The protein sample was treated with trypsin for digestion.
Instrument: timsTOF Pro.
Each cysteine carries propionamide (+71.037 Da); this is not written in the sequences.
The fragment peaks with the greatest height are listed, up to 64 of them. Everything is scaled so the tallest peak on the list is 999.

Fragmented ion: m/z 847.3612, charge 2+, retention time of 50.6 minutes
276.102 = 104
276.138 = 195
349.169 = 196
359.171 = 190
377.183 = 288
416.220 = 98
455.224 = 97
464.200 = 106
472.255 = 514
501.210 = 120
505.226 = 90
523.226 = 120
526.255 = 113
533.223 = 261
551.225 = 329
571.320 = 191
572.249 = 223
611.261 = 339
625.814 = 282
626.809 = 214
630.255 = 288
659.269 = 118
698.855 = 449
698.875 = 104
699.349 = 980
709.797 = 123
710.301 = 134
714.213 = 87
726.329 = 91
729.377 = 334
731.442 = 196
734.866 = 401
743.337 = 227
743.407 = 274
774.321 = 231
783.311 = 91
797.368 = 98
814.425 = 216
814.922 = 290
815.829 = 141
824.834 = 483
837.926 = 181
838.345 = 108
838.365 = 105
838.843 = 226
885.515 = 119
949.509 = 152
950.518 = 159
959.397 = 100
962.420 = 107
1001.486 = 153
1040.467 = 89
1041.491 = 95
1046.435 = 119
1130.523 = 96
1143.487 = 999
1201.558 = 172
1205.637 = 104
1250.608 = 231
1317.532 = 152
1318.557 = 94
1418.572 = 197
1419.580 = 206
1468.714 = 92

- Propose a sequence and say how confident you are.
  FQTCPSANYFDCR, 0.99

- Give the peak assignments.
  349.169 is y2, 464.200 is y3, 611.261 is y4, 774.321 is y5, 959.397 is y7, 1046.435 is y8, 1143.487 is y9, 572.249 is y9++, 1317.532 is y10, 659.269 is y10++, 1418.572 is y11, 709.797 is y11++, 276.138 is b2, 377.183 is b3, 551.225 is b4, 359.171 is b3-H2O, 533.223 is b4-H2O, 838.345 is p-H2O++, 838.843 is p-NH3++, 501.210 is internal QTCP, 710.301 is y11++ iso1, 1419.580 is y11 iso1

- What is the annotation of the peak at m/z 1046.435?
  Ion y8 is the peak at m/z 1046.435: the last 8 residues (SANYFDCR), charge 1+.